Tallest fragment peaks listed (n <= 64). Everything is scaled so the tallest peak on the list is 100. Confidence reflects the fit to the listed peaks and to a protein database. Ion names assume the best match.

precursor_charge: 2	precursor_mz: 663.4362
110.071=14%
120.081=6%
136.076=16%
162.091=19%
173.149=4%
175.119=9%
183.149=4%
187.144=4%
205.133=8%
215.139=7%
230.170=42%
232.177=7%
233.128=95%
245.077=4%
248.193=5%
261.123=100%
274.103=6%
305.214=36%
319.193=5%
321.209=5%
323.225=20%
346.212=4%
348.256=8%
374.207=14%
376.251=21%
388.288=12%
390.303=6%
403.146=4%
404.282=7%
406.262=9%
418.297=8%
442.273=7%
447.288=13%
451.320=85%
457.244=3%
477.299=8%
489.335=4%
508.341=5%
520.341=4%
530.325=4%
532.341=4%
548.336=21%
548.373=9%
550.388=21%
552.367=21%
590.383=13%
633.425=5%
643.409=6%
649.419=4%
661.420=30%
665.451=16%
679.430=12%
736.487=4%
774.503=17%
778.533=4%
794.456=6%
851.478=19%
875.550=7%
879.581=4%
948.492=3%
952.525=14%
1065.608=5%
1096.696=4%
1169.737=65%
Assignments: 451.320 [y1 +K[TMTpro]], 552.367 [y2 +T], 665.451 [y3 +L], 778.533 [y4 +I], 879.581 [y5 +T], 376.251 [b1 +[TMTpro]-A], 447.288 [b2 +A], 548.336 [b3 +T], 661.420 [b4 +I], 774.503 [b5 +L], 875.550 [b6 +T], 530.325 [b3-H2O], 643.409 [b4-H2O], 348.256 [a1], 520.341 [a3], 633.425 [a4], 305.214 [whole tag]
Candidate peptides: {"[TMTpro]-AATILTK[TMTpro]": "firm"}
Monoisotopic mass: 1324.8575 Da
Precursor mass error: +0.2 ppm
Intensity explained: 32%
Bond coverage: 6 of 6
Organism: Mus musculus
Observed mass: 1324.858 Da
Residues the ladder does not order: none

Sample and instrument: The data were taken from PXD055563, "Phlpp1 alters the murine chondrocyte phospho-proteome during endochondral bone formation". Taxon: Mus musculus. Digestion of the proteins employed trypsin. Measured on Orbitrap Fusion Lumos.